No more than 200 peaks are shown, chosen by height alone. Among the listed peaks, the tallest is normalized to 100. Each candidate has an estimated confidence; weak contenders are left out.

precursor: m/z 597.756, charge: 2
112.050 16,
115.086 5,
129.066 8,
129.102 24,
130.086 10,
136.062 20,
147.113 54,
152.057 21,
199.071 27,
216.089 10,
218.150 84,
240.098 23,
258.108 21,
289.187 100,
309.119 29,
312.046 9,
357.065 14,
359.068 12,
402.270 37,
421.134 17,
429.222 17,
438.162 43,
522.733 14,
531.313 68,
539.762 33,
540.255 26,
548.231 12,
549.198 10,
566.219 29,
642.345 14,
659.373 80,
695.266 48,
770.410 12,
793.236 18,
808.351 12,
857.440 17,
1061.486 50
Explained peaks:
129.102: y1-H2O
130.086: y1-NH3
147.113: y1
218.150: y2
240.098: b2
258.108: int EQ
289.187: y3
309.119: b3-H3PO4
402.270: y4
429.222: y8-H3PO4++
438.162: b4-H3PO4
531.313: y5
566.219: b5-H3PO4
642.345: y6-NH3
659.373: y6
695.266: b6-H3PO4
770.410: y7-H2O
793.236: b6
808.351: b7-H3PO4
857.440: y8-H3PO4
Peptide candidates:
- [Gln->pyro-Glu]-QQS[Phospho]EQELAAK	99%
Molecular formula: C46H76N13O22P
Calculated monoisotopic mass: 1193.4965 Da
Explained intensity: 71%
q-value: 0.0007
Protein's organism: Exaiptasia diaphana
Order not fixed by the main ion series: Q1-Q2, S3-E4

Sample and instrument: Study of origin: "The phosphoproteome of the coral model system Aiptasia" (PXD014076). Sample source (organism): Exaiptasia diaphana. Conditions of this sample: material: whole anemones; extract: TiO2 phosphopeptide enrichment after high pH fractionation. Protein cleavage by trypsin. Where isotope peaks gave a fragment's charge, it was converted to its singly charged m/z.